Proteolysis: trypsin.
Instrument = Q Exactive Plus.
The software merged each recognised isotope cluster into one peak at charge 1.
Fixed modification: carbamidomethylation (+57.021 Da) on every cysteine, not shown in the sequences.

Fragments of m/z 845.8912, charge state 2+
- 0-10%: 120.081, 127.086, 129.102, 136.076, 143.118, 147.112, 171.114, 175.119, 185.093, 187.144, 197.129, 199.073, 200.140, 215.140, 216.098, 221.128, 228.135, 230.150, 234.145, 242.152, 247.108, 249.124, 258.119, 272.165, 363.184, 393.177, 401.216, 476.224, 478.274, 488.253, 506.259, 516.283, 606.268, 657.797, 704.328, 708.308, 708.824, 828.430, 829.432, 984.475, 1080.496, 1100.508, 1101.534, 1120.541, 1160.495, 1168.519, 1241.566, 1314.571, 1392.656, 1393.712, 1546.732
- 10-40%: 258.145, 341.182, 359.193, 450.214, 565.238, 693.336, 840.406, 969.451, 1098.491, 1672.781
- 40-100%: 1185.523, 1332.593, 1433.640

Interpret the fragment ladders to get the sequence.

The precursor m/z of 845.8912 at charge 2+ translates to a neutral mass of 1689.768 Da.

From a start of water plus a proton (19.018), the y ions read from the C-terminal end:
y1 175.119: +156.101 = R
y3 363.184: +188.065 = perhaps G + M, or S + T (order unknown)
y4 450.214: +87.030 = S
y5 565.238: +115.024 = D
y6 693.336: +128.098 = K
y7 840.406: +147.070 = F
y8 969.451: +129.045 = E
y9 1098.491: +129.040 = E
y10 1185.523: +87.032 = S
y11 1332.593: +147.070 = F
y12 1433.640: +101.047 = T
y13 1546.732: +113.092 = L/I
Subtracting the last y ion from MH+: 144.04 = perhaps G + S (order unknown)

The b series goes from the N-terminus, and its starting value is a proton (1.007):
b ion 258.145: +257.138 = perhaps E + K, or R + T (order unknown)
b ion 359.193: +101.048 = T
b ion 506.259: +147.066 = F
b ion 1241.566: +735.307 = an open gap

Sequence with mass gaps: {144.04}LTFSEEFKDS{188.065}R. Leu and Ile weigh the same, so both are written L.

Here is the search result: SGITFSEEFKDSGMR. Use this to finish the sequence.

SG weighs 144.053, for the gap of 144.04.
GM weighs 188.062, for the gap of 188.065.
Calculated mass 1689.767 Da; observed 1689.768 Da.

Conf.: 99%
Peak identities: {"Imm-F": 120.081, "int(GI-CO)": 143.118, "int(GI)": 171.114, "y1": 175.119, "int(IT-CO)": 187.144, "int(IT-H2O)": 197.129, "int(IT)": 215.140, "int(TF-CO)": 221.128, "a3": 230.150, "int(TF)": 249.124, "b3": 258.145, "b4-H2O": 341.182, "b4": 359.193, "y3": 363.184, "y4": 450.214, "y8-H2O²⁺": 476.224, "b5-H2O": 488.253, "b5": 506.259, "y5": 565.238, "y11-H2O²⁺": 657.797, "y6": 693.336, "b7-H2O": 704.328, "y7": 840.406, "y8": 969.451, "y9": 1098.491, "y10": 1185.523, "b11": 1241.566, "y11-H2O": 1314.571, "y11": 1332.593, "y12": 1433.640, "y13": 1546.732}